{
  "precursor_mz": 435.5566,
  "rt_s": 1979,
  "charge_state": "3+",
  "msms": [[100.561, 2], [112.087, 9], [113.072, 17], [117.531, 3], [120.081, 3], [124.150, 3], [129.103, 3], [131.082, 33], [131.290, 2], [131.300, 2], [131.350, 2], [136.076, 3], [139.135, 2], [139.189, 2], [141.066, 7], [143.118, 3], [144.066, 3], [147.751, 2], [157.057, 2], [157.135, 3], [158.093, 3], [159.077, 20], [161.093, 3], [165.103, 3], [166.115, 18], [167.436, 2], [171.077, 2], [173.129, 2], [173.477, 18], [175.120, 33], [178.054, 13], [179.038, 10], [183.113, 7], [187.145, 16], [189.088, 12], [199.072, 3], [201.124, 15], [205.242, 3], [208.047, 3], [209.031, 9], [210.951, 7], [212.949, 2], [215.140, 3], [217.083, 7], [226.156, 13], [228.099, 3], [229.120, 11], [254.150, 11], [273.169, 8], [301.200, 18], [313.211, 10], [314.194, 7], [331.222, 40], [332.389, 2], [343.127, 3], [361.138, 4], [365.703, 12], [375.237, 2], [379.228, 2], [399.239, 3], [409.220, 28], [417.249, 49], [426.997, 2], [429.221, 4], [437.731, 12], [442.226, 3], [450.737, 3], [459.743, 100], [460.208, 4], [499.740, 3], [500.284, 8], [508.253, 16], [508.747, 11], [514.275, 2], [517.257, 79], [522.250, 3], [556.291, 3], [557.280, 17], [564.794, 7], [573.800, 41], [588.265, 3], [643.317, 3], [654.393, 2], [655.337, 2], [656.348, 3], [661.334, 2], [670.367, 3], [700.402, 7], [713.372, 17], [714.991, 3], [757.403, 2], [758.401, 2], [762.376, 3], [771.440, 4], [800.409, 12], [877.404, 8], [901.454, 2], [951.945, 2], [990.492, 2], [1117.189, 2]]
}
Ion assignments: y1 +R 175.120, y2 +R 331.222, y2^2+ 166.115, y6^2+ 365.703, y7^2+ +S 409.220, y8^2+ +T 459.743, y9^2+ +D 517.257, y10^2+ +L 573.800, b2 +GT 159.077, y1-17 158.093, y2-18 313.211, y2-17 314.194, y3-17 429.221, y4-17 557.280, y5-17 656.348, y6-17 713.372, y7-17 800.409, y8-17 901.454, y8-18^2+ 450.737, y9-18^2+ 508.253, y9-17^2+ 508.747, y10-18^2+ 564.794, b2-18 141.066, b3-18 254.150, a2 131.082, int. TS-28 161.093, int. TS-18 171.077, int. TL-28 187.145, int. TS 189.088, int. DT-18 199.072, int. LD-28 201.124, int. TL 215.140, int. DT 217.083, int. LD 229.120, int. DTSG 361.138, immonium R-17 112.087
Ranked matches:
1) GTLDTSGVQDRR	secure, 99%
Modified residues: none; Chemical formula: C51H89N19O21; Calculated mass: 1303.6480 Da; Intensity explained: 65%; Backbone bonds with an ion: 7 of 11; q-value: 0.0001; From protein: Small ribosomal subunit protein uS12 (rpsL, Q72CI5); Position in protein: 100-111; Protein's organism: Nitratidesulfovibrio vulgaris; Order not shown by the fragments: G1-T2, G7-D10

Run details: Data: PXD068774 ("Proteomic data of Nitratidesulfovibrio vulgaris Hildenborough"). The sample material stems from Nitratidesulfovibrio vulgaris str. Hildenborough. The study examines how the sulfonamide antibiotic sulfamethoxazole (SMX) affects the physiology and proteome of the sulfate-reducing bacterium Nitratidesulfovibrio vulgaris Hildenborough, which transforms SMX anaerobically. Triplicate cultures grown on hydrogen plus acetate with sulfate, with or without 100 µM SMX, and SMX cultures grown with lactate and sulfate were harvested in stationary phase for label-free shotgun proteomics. Experimental condition: strain: Hildenborough DSM 644; material: whole cell pellet; treatment: no sulfamethoxazole; dose: 0 µM; medium: hydrogen, acetate, sulfate; time: day 31, late stationary phase; extract: tryptic digest of crude extract. Proteins were subjected to digestion with trypsin. Measured on Orbitrap Fusion (HCD).